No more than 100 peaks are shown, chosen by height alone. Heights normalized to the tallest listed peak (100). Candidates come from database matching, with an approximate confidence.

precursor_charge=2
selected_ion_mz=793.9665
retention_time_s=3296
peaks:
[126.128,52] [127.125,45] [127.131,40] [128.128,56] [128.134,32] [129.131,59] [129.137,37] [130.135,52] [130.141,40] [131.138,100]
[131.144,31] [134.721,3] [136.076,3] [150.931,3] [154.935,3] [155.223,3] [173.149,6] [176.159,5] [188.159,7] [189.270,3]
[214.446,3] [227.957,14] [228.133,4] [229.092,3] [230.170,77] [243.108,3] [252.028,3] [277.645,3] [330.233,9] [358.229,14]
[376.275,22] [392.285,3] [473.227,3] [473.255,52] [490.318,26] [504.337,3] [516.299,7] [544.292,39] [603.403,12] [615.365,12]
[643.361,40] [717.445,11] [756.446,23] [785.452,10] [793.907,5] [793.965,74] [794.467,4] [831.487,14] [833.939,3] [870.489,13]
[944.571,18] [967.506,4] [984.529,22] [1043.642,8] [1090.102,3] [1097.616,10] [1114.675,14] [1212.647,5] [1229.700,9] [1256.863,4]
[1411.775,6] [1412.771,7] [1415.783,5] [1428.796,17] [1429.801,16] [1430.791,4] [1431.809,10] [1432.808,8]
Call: (+229.16)-QDAVLNNINK(+229.16) 99%
Modifications: a TMT 6/10/11-plex tag on the N-terminus and a TMT 6/10/11-plex tag on K10; Calculated monoisotopic mass: 1585.9194 Da; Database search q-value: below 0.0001
Fragment assignments: 126.128 tag reporter, 127.125 tag reporter, 127.131 tag reporter, 128.128 tag reporter, 128.134 tag reporter, 129.131 tag reporter, 129.137 tag reporter, 130.135 tag reporter, 130.141 tag reporter, 131.138 tag reporter, 131.144 tag reporter, 228.133 internal LN, 229.092 internal NN, 230.170 tag ion, 330.233 a1, 358.229 b1, 376.275 y1, 473.255 b2, 490.318 y2, 516.299 a3, 544.292 b3, 603.403 y3, 615.365 a4, 643.361 b4, 717.445 y4, 756.446 b5, 785.452 precursor-17^2, 793.965 precursor^2, 794.467 precursor^2+i, 831.487 y5, 870.489 b6, 944.571 y6, 967.506 b7-17, 984.529 b7, 1043.642 y7, 1097.616 b8, 1114.675 y8, 1229.700 y9

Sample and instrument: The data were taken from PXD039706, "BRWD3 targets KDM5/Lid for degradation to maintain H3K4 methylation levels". organism=Drosophila melanogaster. Experimental condition: material: embryos; time: 18-24 h after egg laying; extract: anti-HA immunoprecipitation; mixed conditions: BRWD3-HA IP and Oregon-R control IP, 3 replicates each. Enzyme: trypsin. Instrument = Orbitrap Fusion; fragmentation = HCD.